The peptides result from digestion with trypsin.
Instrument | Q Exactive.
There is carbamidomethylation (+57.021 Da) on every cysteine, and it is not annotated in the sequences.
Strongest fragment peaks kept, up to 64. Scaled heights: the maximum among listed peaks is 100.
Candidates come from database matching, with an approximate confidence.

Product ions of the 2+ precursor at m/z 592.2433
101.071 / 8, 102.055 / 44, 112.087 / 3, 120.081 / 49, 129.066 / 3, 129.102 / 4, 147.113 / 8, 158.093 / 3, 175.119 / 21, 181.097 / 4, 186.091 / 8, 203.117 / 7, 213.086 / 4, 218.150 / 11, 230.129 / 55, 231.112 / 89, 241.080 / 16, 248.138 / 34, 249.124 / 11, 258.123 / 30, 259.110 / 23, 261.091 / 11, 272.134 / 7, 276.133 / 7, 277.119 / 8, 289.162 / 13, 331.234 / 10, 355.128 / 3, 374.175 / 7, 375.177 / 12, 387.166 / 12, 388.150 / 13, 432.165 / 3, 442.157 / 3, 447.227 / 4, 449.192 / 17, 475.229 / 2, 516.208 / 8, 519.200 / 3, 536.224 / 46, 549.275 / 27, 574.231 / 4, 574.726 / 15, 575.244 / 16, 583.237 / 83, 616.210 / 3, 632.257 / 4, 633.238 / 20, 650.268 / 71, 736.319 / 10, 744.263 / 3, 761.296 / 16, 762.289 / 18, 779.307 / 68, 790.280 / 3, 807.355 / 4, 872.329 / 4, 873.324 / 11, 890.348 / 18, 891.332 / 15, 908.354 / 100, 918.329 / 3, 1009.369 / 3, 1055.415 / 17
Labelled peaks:
a1: 101.071
imm(E): 102.055
imm(R-NH3): 112.087
imm(F): 120.081
y1-NH3: 158.093
y1: 175.119
a2: 248.138
int FE-CO: 249.124
b2-H2O: 258.123
b2-NH3: 259.110
y2-NH3: 272.134
b2: 276.133
int FE: 277.119
y2: 289.162
b3-H2O: 387.166
b3-NH3: 388.150
y3-NH3: 432.165
y3: 449.192
b4-H2O: 516.208
y4-NH3: 519.200
y4: 536.224
parent-H2O++: 583.237
y5-H2O: 632.257
y5-NH3: 633.238
y5: 650.268
y6-H2O: 761.296
y6-NH3: 762.289
y6: 779.307
y7-H2O: 890.348
y7-NH3: 891.332
y7: 908.354
b8: 1009.369
y8: 1055.415
ID: QFEENSCNR
ID confidence: 99%
Theoretical neutral mass: 1182.4724 Da
Intensity explained: 69%
Neutral mass: 1182.472 Da